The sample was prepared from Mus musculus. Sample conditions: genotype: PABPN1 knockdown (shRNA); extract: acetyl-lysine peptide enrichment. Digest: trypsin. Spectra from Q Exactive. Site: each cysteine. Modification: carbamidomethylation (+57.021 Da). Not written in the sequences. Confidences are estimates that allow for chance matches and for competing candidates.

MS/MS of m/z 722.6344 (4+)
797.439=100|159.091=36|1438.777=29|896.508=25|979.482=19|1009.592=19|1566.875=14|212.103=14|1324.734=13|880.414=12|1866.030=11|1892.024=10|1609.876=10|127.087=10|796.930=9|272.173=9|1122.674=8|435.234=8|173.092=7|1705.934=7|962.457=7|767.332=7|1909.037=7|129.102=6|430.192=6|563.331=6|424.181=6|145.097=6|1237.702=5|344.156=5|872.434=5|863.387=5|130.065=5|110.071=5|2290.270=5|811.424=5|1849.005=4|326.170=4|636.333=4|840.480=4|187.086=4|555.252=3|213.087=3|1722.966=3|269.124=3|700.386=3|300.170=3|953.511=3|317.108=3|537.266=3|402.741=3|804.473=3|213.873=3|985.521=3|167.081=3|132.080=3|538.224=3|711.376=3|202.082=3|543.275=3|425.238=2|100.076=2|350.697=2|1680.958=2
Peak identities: imm(H) at 110.071, a2 at 145.097, imm(W) at 159.091, b2 at 173.092, int. NS at 202.082, b3-H2O at 212.103, int. PD at 213.087, int. GNP at 269.124, y2 at 272.173, int. WL at 300.170, int. NSD at 317.108, int. PDI at 326.170, b4 at 344.156, y5(2+) at 350.697, b5-NH3 at 424.181, int. PDIV at 425.238, int. NSDI at 430.192, y3 at 435.234, int. PNPDI at 537.266, b6-NH3 at 538.224, b6 at 555.252, y4 at 563.331, int. PNPDIV at 636.333, y5 at 700.386, y12-NH3(2+) at 711.376, b8 at 767.332, y13-NH3(2+) at 796.930, y6 at 797.439, b9-NH3 at 863.387, b9 at 880.414, y7 at 896.508, b10-NH3 at 962.457, b10 at 979.482, y8 at 1009.592, y9 at 1122.674, y10 at 1237.702, y11 at 1324.734, y12 at 1438.777, y13 at 1609.876, y14-NH3 at 1705.934, y14 at 1722.966, y15-NH3 at 1892.024, y15 at 1909.037
First choice: ATGNPNPDIVWLK(carb)NSDIIVPHKYPR 75%